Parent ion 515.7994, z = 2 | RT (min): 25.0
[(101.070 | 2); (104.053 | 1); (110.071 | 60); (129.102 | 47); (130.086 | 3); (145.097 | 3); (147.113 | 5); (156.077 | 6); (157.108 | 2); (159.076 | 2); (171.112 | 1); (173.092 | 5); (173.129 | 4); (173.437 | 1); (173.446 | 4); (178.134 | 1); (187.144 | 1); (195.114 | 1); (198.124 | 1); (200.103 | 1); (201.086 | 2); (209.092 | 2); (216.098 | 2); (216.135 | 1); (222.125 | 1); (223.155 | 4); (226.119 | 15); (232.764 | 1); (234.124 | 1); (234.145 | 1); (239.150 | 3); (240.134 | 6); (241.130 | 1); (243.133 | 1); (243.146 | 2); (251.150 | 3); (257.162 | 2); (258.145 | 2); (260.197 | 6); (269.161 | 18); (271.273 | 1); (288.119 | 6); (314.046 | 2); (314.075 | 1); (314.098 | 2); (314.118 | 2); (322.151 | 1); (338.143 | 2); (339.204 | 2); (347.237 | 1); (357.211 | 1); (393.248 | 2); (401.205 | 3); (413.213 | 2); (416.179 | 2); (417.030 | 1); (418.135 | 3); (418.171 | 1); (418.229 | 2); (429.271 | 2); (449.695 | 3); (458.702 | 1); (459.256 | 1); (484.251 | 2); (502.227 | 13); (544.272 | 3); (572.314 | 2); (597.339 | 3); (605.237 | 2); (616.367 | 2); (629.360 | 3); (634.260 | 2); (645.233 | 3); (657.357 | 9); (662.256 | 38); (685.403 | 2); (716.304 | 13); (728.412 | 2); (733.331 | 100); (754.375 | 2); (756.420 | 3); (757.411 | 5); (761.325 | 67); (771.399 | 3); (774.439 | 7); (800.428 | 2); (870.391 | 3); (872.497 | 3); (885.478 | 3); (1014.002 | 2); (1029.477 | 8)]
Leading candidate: KQSAELNKL - 90%
Modifications: none; Calculated mass: 1029.5819 Da; Backbone bonds with an ion: 5 of 8; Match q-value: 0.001; Precursor neutral mass: 1029.584 Da
Peak assignments: 101.07 imm. Q; 239.15 b(2)-18; 240.13 b(2)-17; 257.16 b(2); 260.20 y(2); 357.21 y(3)-17; 544.27 b(5); 616.37 y(5); 629.36 a(6); 657.36 b(6); 754.38 b(7)-17; 756.42 y(7)-18; 757.41 y(7)-17; 771.40 b(7); 774.44 y(7); 885.48 y(8)-17

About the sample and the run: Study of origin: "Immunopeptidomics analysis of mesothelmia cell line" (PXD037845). The biological material was derived from Homo sapiens. No enzymatic digestion preceded the measurement of these peptides. Note that the instrument was Orbitrap Fusion.